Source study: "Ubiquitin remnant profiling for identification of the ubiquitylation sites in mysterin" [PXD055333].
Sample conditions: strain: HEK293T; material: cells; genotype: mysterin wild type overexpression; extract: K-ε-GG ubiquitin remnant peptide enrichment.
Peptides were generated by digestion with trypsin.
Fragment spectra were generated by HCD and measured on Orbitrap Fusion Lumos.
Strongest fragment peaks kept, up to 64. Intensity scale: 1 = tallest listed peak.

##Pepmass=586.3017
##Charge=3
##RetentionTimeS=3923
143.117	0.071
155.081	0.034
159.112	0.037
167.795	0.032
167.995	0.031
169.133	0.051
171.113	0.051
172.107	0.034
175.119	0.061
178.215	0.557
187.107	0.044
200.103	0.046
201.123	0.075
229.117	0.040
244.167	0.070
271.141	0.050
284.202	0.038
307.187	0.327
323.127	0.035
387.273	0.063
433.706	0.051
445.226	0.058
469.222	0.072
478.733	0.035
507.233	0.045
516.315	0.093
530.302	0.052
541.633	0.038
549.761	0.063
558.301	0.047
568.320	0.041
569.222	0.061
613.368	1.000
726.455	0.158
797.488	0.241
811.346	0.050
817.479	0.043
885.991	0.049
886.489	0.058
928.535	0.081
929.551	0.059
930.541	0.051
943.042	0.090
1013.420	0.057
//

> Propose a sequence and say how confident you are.
QAEEEK[+114.0429]MALPELVR - 99%

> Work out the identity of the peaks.
172.107 a2; 175.119 y1; 200.103 b2; 307.187 y5++; 387.273 y3; 445.226 int K[+114.0429]MA; 516.315 y4; 569.222 b5-H2O; 613.368 y5; 726.455 y6; 797.488 y7; 928.535 y8